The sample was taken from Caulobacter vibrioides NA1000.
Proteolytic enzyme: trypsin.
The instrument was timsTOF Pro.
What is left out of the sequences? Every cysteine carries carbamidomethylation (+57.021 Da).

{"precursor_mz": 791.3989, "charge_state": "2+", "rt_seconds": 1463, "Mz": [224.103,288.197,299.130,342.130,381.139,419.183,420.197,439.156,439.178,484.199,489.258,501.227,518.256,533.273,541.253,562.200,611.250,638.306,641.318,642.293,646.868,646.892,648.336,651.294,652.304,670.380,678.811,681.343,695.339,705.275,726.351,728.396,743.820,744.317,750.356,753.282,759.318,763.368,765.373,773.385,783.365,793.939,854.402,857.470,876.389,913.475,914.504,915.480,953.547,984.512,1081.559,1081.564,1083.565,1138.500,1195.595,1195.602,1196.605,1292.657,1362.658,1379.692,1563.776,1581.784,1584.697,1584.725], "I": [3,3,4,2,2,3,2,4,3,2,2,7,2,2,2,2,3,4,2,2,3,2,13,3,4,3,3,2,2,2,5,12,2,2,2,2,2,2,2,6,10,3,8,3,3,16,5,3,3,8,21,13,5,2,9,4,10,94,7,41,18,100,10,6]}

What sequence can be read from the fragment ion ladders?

In neutral form, the 2+ precursor at m/z 791.3989 has a mass of 1580.783 Da.

In the y series, reading runs from the C-terminus and begins at water plus a proton (19.018):
y? 419.183: +400.165 = an unassigned stretch
y? 518.256: +99.073 = V
y? 728.396: +210.140 = possibly L/I + P
y? 913.475: +185.079 = possibly A + N, or G + Q
y? 984.512: +71.037 = A
y? 1081.564: +97.052 = P
y? 1195.602: +114.038 = N
y? 1292.657: +97.055 = P
y? 1379.692: +87.035 = S
Step from the last y ion to MH+: 202.10 = tentatively T + T

b series, N-terminal residue first, counted from a proton (1.007):
b? 501.227: +500.220 = an unassigned stretch
b? 726.351: +225.124 = possibly P + Q
b? 783.365: +57.014 = G
b? 854.402: +71.037 = A

b 726.351 plus y 913.475 differs from the neutral mass plus two protons by 57.03 = G

Putting the steps together: <gap 202.10>SPNPAGGA<gap 210.140>V<gap 400.165>. This is not a full sequence.

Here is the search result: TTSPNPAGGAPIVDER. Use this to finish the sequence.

TT weighs 202.095, for the gap of 202.10.
PI weighs 210.137, for the gap of 210.140.
DER weighs 400.171, for the gap of 400.165.
The peptide's calculated mass is 1580.779 Da.

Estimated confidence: 0.99
Fragment ions:
m/z 419.18: y3+
m/z 484.20: b5-NH3+
m/z 501.23: b5+
m/z 518.26: y4+
m/z 681.34: y14-H2O++
m/z 726.35: b8+
m/z 728.40: y6+
m/z 783.37: b9+
m/z 854.40: b10+
m/z 913.48: y9+
m/z 984.51: y10+
m/z 1081.56: y11+
m/z 1195.60: y12+
m/z 1292.66: y13+
m/z 1362.66: y14-NH3+
m/z 1379.69: y14+
m/z 1581.78: precursor+